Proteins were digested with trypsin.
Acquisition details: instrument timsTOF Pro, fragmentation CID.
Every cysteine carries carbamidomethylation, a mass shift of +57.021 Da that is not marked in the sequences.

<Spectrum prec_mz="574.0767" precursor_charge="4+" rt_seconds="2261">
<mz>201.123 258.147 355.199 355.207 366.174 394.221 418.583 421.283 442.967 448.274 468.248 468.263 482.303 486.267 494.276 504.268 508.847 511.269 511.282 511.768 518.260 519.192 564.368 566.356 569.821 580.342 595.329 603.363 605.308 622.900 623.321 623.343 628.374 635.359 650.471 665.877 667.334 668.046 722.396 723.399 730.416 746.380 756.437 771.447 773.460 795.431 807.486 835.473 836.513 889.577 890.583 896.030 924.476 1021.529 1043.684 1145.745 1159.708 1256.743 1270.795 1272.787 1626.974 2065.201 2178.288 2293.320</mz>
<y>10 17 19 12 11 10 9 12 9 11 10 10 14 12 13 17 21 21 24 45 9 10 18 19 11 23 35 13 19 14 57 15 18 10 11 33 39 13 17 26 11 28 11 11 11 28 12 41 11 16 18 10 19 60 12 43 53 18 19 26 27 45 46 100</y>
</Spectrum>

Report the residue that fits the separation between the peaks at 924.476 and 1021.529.
Observed 97.053, residue mass 97.053, matched to proline (P).

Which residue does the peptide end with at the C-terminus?
Lysine (K)

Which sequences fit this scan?
DLKEHVIKPVIPEKYLDEK
Estimated confidence: near certain, 99%

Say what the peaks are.
1021.53 is y8, 623.32 is b5, 1159.71 is b10, 2178.29 is y18, 2065.20 is y17, 835.47 is b7, 667.33 is y5, 595.33 is a5, 665.88 is y11(2+), 746.38 is internal PEKYLD, 795.43 is y6, 1626.97 is b14, 1272.79 is b11, 580.34 is b10(2+), 511.27 is y8(2+), 605.31 is b5-18, 924.48 is y7, 355.20 is internal PEK, 628.37 is b11-17(2+), 504.27 is y4, 258.15 is y2-18, 722.40 is b6, 494.28 is internal KEHV, 603.36 is y15(3+), 807.49 is a7, 486.27 is b4, 569.82 is parent-17(4+), 896.03 is y15-17(2+), 201.12 is a2, 468.25 is b4-18

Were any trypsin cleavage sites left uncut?
Missed cleavage count: 2; located after K3 and K14.

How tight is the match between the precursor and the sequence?
The error is +2.1 ppm, given a calculated m/z of 574.0755.

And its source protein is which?
S-adenosylmethionine synthase 4 (METK4, Q9LUT2), residues 209 to 227; the same sequence is also encoded elsewhere (other genes: 2).

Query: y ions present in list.
y4, y5, y6, y7, y8, y11, y15, y17 and y18.